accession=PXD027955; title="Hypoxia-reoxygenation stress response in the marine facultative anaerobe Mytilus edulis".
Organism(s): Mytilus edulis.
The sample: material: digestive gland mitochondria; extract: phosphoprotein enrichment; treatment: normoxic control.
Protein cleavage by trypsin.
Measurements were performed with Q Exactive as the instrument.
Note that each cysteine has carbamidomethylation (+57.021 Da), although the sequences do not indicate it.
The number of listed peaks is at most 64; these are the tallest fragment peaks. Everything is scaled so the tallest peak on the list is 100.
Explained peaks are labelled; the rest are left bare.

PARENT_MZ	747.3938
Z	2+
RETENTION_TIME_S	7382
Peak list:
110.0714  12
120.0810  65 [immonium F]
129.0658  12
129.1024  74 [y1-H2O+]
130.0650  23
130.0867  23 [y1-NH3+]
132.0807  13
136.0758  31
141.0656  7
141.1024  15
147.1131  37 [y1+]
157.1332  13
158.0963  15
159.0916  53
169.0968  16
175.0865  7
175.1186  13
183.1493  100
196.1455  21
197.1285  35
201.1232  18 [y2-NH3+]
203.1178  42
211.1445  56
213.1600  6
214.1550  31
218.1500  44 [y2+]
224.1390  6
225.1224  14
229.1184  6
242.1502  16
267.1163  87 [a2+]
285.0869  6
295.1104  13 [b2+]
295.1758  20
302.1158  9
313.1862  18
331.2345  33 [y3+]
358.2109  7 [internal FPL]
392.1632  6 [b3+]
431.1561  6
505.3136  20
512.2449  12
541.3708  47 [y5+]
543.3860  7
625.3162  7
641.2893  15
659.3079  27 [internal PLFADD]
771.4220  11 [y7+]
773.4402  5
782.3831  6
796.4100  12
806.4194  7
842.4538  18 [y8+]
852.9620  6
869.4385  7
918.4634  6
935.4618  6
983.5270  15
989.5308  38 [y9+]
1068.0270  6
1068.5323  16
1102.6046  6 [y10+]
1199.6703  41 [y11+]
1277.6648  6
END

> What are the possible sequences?
M[Oxidation]FPLFADDPILAK
How sure: 90%
Alternative assignments: -

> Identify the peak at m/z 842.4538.
m/z 842.4538 is y8+: the last 8 residues (ADDPILAK), charge 1+.